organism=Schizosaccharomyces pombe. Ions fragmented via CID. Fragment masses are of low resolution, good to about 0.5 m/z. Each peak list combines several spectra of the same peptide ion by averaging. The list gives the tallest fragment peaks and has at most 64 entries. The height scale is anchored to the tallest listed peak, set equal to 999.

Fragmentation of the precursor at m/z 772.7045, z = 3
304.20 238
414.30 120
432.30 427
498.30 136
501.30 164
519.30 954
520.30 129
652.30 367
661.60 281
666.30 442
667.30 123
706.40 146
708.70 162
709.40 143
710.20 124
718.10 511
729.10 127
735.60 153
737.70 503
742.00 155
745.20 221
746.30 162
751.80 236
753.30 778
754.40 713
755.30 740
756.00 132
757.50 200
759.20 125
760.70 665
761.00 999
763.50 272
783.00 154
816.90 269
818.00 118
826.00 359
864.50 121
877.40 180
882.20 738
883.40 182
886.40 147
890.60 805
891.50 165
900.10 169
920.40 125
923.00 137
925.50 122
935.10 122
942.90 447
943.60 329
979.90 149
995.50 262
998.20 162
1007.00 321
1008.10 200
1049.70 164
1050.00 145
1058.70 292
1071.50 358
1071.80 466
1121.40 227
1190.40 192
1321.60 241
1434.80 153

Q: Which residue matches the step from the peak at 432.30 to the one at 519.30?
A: The gap amounts to 87.00; the matching residue is serine (S) at residue mass 87.03.

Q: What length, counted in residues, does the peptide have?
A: Peptide length = 20 residues.

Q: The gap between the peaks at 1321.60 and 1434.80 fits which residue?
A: Spacing 113.20 -> leucine or isoleucine (L/I), residue mass 113.08.

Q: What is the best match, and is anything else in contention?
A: SLTNENDSFLSLIESFSQER
Confidence: 99%
Other contenders: -

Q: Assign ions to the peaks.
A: {"519.30": "y4", "890.60": "b16-H2O^2", "753.30": "y6", "882.20": "y7", "718.10": "b13^2", "1071.80": "b19^2", "942.90": "b17^2", "666.30": "y5", "432.30": "y3", "652.30": "b12-H2O^2", "826.00": "b15^2", "1007.00": "b18^2", "1058.70": "y18^2", "661.60": "b12^2", "816.90": "b15-H2O^2", "995.50": "y8", "1321.60": "b12", "304.20": "y2", "1121.40": "b10", "877.40": "y15-H2O^2", "501.30": "y4-H2O", "998.20": "b18-H2O^2", "1434.80": "b13", "886.40": "y15^2", "498.30": "y8^2", "520.30": "y4+i", "667.30": "y5+i"}